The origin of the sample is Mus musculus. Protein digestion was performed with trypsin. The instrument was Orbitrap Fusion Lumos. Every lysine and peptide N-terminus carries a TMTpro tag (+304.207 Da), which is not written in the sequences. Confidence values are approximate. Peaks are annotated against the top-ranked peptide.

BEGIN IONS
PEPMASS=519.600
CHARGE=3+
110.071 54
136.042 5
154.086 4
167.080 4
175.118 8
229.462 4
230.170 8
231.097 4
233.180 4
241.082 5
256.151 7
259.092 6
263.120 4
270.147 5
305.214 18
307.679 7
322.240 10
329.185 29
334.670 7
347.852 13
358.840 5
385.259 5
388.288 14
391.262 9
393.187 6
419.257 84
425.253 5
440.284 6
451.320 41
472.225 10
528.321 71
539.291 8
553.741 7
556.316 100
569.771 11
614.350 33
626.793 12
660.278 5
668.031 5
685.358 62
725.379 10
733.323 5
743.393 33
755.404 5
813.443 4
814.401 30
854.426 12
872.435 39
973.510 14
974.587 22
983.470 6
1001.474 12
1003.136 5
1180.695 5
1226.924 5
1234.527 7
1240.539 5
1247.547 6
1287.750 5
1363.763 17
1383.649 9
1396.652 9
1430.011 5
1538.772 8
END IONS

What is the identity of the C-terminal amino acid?
Lysine (K).

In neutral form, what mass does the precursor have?
The expression (m/z − 1.00728) × 3 evaluates to 1555.778 Da.

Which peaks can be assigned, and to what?
ion	m/z
H immonium	110.071
int. EE-CO	231.097
int. EE-H2O	241.082
int. EE	259.092
b2-NH3++	270.147
cleaved tag	305.214
y2++	307.679
b3-NH3++	334.670
a1	391.262
b1	419.257
y1	451.320
b5++	472.225
a2	528.321
b2-NH3	539.291
b6++	553.741
b2	556.316
y6++	569.771
y2	614.350
b3	685.358
y3-H2O	725.379
y3	743.393
b4	814.401
y4-H2O	854.426
y4	872.435
y5-H2O	983.470
y5	1001.474

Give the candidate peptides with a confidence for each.
NHEEEM[+31.9898]K (90%)